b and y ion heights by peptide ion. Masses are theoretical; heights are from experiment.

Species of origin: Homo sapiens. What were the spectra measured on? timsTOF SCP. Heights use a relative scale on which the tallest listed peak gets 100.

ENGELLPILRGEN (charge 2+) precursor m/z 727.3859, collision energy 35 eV
* 798.447|100 "y7"
* 430.157|55 "b4"
* 301.114|55 "b3"
* 319.125|45 "y3"
* 475.226|41 "y4"
* 588.310|39 "y5"
* 1153.658|38 "y10"
* 911.531|34 "y8"
* 656.325|28 "b6"
* 753.378|19 "b7"
* 1024.615|16 "y9"

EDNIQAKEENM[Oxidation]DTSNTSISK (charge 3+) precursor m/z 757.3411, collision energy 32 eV
* 835.880|100 "y15++"
* 649.352|52 "y6"
* 434.261|46 "y4"
* 671.299|39 "b6"
* 837.431|39 "y8"
* 472.204|26 "b4"
* 952.458|22 "y9"
* 767.820|14 "b13++"
* 899.910|6 "y16++"

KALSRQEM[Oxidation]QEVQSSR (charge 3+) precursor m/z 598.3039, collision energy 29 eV
* 697.328|100 "y11++"
* 407.233|97 "b7++"
* 797.386|93 "y13++"
* 342.711|71 "b6++"
* 832.905|66 "y14++"
* 609.301|63 "b10++"
* 722.864|59 "b12++"
* 813.458|59 "b7"
* 705.353|59 "y6"
* 766.380|59 "b13++"
* 490.727|57 "y8++"
* 480.750|56 "b8++"
* 833.411|52 "y7"
* 740.844|51 "y12++"
* 658.835|46 "b11++"
* 288.659|44 "y5++"
* 477.242|42 "y4"
* 576.310|39 "y5"
* 544.779|37 "b9++"
* 349.183|34 "y3"
* 313.223|32 "b3"

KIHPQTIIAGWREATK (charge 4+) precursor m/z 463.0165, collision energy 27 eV
* 459.743|100 "y8++"
* 476.298|65 "b4"
* 302.674|59 "y5++"
* 238.653|49 "b4++"
* 379.245|47 "b3"
* 918.479|44 "y8"
* 572.827|40 "y10++"
* 516.285|40 "y9++"
* 395.714|39 "y6++"
* 604.341|38 "y5"
* 735.907|37 "y13++"
* 847.442|36 "y7"
* 1245.695|36 "y11"
* 424.225|36 "y7++"
* 623.359|34 "b11++"
* 1144.647|33 "y10"
* 409.748|31 "b7++"
* 623.351|29 "y11++"
* 687.380|24 "y12++"
* 319.198|24 "y3"
* 353.206|24 "b6++"
* 604.357|23 "b5"
* 818.488|22 "b7"
* 1031.563|21 "y9"
* 801.449|20 "b14++"
* 790.421|19 "y6"
* 448.240|16 "y4"
* 705.404|15 "b6"

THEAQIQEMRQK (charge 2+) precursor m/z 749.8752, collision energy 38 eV
* 431.272|100 "y3"
* 1131.594|91 "y9"
* 562.313|76 "y4"
* 819.414|75 "y6"
* 368.156|71 "b3"
* 680.336|30 "b6"
* 932.498|25 "y7"
* 239.114|25 "b2"

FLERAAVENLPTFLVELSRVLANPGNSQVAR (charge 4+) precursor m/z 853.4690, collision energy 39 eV
* 572.311|100 "b10++"
* 515.769|71 "b9++"
* 507.260|61 "y10++"
* 855.966|58 "y16++"
* 471.741|58 "y9++"
* 828.432|57 "y8"
* 458.748|50 "b8++"
* 1134.627|50 "y21++"
* 688.378|40 "b6"
* 916.489|34 "b8"
* 731.379|24 "y7"
* 1143.616|20 "b10"
* 1013.512|7 "y10"

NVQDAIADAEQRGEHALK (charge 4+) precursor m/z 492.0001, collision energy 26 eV
* 528.241|100 "b5"
* 534.283|81 "y9++"
* 662.834|79 "y12++"
* 569.802|50 "y10++"
* 331.234|48 "y3"
* 712.362|42 "b7"
* 719.376|40 "y13++"
* 627.315|35 "y11++"
* 754.894|32 "y14++"
* 457.204|32 "b4"
* 468.293|30 "y4"
* 469.762|29 "y8++"
* 641.325|14 "b6"
* 342.177|8 "b3"

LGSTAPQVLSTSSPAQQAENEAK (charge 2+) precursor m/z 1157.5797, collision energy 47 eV
* 754.409|100 "b8"
* 867.493|67 "b9"
* 590.278|66 "y5"
* 430.230|58 "b5"
* 1172.554|49 "y11"
* 954.525|46 "b10"
* 789.374|40 "y7"
* 655.341|39 "b7"
* 1447.666|38 "y14"
* 1142.605|32 "b12"
* 661.315|20 "y6"

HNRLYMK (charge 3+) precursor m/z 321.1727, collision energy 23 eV
* 342.682|100 "b5++"
* 204.609|97 "b3++"
* 408.210|94 "b3"
* 355.705|89 "y5++"
* 408.203|76 "b6++"
* 521.294|62 "b4"
* 252.109|58 "b2"
* 261.151|58 "b4++"
* 684.358|44 "b5"
* 441.217|29 "y3"

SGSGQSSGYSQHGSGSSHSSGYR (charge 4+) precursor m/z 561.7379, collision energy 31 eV
* 717.311|100 "y14++"
* 417.173|78 "b5"
* 870.870|74 "y17++"
* 609.766|70 "y12++"
* 1081.466|50 "y11"
* 569.268|30 "y5"
* 937.412|8 "y9"

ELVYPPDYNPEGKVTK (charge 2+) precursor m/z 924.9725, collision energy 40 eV
* 243.134|100 "b2"
* 758.441|78 "y7"
* 699.371|76 "b6"
* 814.398|75 "b7"
* 342.202|70 "b3"
* 602.318|44 "b5"
* 505.266|25 "b4"
* 1344.679|16 "y12"

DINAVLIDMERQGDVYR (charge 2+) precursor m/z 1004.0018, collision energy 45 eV
* 552.278|100 "y4"
* 513.267|99 "b5"
* 737.358|56 "y6"
* 343.161|54 "b3"
* 437.251|52 "y3"

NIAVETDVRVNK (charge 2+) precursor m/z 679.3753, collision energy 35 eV
* 299.171|100 "b3"
* 960.511|98 "y8"
* 1059.579|85 "y9"
* 730.421|74 "y6"
* 516.325|62 "y4"
* 360.224|60 "y3"
* 398.240|59 "b4"
* 628.330|55 "b6"
* 261.156|49 "y2"
* 1130.616|47 "y10"
* 831.468|43 "y7"
* 615.394|39 "y5"
* 1211.638|38 "b11"
* 228.134|33 "b2"
* 743.357|31 "b7"

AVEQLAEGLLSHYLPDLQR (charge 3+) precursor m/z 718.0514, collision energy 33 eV
* 770.910|100 "y13++"
* 416.262|95 "y3"
* 862.970|86 "y15++"
* 806.428|86 "y14++"
* 926.999|78 "y16++"
* 628.341|67 "y5"
* 300.155|54 "b3"
* 541.298|51 "b5"
* 612.335|51 "b6"
* 991.521|50 "y17++"
* 1128.580|46 "y9"
* 798.399|40 "b8"
* 428.214|38 "b4"
* 904.489|38 "y7"
* 621.336|36 "y10++"
* 706.388|36 "y12++"
* 564.793|34 "y9++"
* 741.378|27 "b7"